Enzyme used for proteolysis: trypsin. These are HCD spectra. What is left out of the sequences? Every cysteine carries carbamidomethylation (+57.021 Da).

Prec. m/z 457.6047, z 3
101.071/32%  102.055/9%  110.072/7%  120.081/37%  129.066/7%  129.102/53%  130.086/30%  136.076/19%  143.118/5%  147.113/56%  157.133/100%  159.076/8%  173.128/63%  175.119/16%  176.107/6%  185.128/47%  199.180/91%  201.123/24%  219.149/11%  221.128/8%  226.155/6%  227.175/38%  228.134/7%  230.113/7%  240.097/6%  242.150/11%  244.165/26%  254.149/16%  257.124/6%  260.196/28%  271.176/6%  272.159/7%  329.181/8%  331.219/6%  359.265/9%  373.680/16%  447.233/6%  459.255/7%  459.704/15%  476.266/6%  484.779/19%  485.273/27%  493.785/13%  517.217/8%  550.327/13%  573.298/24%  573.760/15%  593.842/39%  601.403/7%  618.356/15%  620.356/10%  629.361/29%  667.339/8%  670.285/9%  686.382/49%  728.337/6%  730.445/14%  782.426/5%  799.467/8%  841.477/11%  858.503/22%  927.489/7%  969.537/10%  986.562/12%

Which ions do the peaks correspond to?
101.07 -> Imm-Q, 102.06 -> Imm-E, 129.10 -> y1-H2O, 130.09 -> y1-NH3, 147.11 -> y1, 157.13 -> a2, 159.08 -> AS internal, 173.13 -> SL-CO internal, 185.13 -> b2, 201.12 -> SL internal, 242.15 -> LQ internal, 244.17 -> a3, 254.15 -> b3-H2O, 257.12 -> QQ internal, 260.20 -> y2, 272.16 -> b3, 329.18 -> SLQ internal, 359.27 -> y3, 484.78 -> y8-H2O^2+, 485.27 -> y8-NH3^2+, 493.79 -> y8^2+, 550.33 -> y9^2+, 593.84 -> y10^2+, 601.40 -> y5, 620.36 -> y11-H2O^2+, 629.36 -> y11^2+, 730.45 -> y6, 841.48 -> y7-NH3, 858.50 -> y7, 969.54 -> y8-NH3, 986.56 -> y8

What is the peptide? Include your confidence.
#1 LASLQQENKVLK [secure, 99%]